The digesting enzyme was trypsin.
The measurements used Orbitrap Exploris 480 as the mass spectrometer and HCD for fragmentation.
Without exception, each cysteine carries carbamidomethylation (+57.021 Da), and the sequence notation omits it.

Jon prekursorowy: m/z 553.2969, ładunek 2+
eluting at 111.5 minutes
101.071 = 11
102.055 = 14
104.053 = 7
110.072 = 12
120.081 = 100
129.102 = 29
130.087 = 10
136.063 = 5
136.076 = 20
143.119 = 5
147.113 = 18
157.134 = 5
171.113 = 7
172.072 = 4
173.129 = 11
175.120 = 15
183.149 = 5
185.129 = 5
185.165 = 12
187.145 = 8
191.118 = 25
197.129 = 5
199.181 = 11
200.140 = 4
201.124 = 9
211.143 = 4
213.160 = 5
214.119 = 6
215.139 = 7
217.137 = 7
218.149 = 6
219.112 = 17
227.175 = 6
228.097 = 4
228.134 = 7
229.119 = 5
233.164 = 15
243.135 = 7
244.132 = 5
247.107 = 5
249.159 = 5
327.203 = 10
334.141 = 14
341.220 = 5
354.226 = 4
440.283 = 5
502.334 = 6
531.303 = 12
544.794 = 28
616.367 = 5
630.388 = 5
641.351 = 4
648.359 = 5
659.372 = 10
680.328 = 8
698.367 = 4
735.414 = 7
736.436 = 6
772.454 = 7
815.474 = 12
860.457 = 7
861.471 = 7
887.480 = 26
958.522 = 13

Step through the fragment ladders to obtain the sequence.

Precursor record: m/z 553.2969 | charge 2+ | neutral mass 1104.579 Da.

Series: y; read from: C-terminus; start: water plus a proton (19.018):
y1 147.113: +128.095 = K
y2 218.149: +71.036 = A
y ion 659.372: +441.223 = an open gap
y ion 772.454: +113.082 = L/I
y ion 887.480: +115.026 = D
y ion 958.522: +71.042 = A
Intact peptide (MH+) less the final y ion: 147.06 = F

b ladder as read from the N-terminus, with a proton (1.007) as the base:
b2 219.112: +218.105 = a gap that could be A + F
b3 334.141: +115.029 = D

Reading, N- to C-terminus: FADL[441.223]AK (unresolved stretches are given as masses). I and L are not distinguished.

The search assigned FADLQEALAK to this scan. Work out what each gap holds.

QEAL accounts for the 441.223 gap (calc. 441.222).
The peptide's calculated mass is 1104.582 Da.

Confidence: 99%
Fragment annotation: 120.081 imm(F), 129.102 y1-H2O, 887.480 y8, 191.118 a2, 147.113 y1, 219.112 b2, 334.141 b3, 102.055 imm(E), 958.522 y9, 101.071 imm(Q), 130.087 y1-NH3, 659.372 y6, 201.124 y2-NH3, 772.454 y7, 218.149 y2, 157.134 int. AL-CO, 185.129 int. AL, 229.119 int. DL, 200.140 y2-H2O